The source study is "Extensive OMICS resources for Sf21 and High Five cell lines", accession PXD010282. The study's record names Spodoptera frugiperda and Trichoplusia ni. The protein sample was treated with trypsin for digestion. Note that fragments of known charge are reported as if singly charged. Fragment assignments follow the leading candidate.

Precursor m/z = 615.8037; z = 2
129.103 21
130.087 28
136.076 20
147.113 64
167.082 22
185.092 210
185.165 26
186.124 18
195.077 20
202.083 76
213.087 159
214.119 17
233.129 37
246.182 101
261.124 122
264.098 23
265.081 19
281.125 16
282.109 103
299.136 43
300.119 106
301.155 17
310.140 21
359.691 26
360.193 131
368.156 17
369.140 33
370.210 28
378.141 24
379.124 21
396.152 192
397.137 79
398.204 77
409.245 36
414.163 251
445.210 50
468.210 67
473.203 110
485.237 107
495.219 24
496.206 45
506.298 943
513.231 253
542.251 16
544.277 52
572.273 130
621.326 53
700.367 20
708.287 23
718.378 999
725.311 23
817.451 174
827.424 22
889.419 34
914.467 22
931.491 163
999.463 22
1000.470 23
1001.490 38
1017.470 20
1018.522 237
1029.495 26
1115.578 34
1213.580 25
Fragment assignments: 147.11 [y1 +K] | 246.18 [y2 +V] | 409.25 [y3 +Y] | 506.30 [y4 +P] | 621.33 [y5 +D] | 718.38 [y6 +P] | 359.69 [y6++] | 817.45 [y7 +V] | 931.49 [y8 +N] | 1018.52 [y9 +S] | 1115.58 [y10 +P] | 213.09 [b2 +DP] | 300.12 [b3 +S] | 414.16 [b4 +N] | 513.23 [b5 +V] | 725.31 [b7 +PD] | 129.10 [y1-H2O] | 130.09 [y1-NH3] | 700.37 [y6-H2O] | 914.47 [y8-NH3] | 1001.49 [y9-NH3] | 195.08 [b2-H2O] | 282.11 [b3-H2O] | 396.15 [b4-H2O] | 397.14 [b4-NH3] | 495.22 [b5-H2O] | 496.21 [b5-NH3] | 708.29 [b7-NH3] | 185.09 [a2] | 485.24 [a5] | 186.12 [int(NV-CO)] | 202.08 [int(SN)] | 214.12 [int(NV)] | 233.13 [int(PY-CO)] | 261.12 [int(PY)] | 281.13 [int(PSN-H2O)] | 299.14 [int(PSN)] | 310.14 [int(PDP)] | 360.19 [int(PYV)] | 398.20 [int(PSNV)] | 473.20 [int(PDPY)] | 572.27 [int(PDPYV)] | 136.08 [immonium Y]
Peptide call: DPSNVPDPYVK
Reliability: high
Calculated mass: 1229.5928 Da; Explained intensity: 90%; Neutral mass: 1229.593 Da; Residues whose order the peaks leave open: none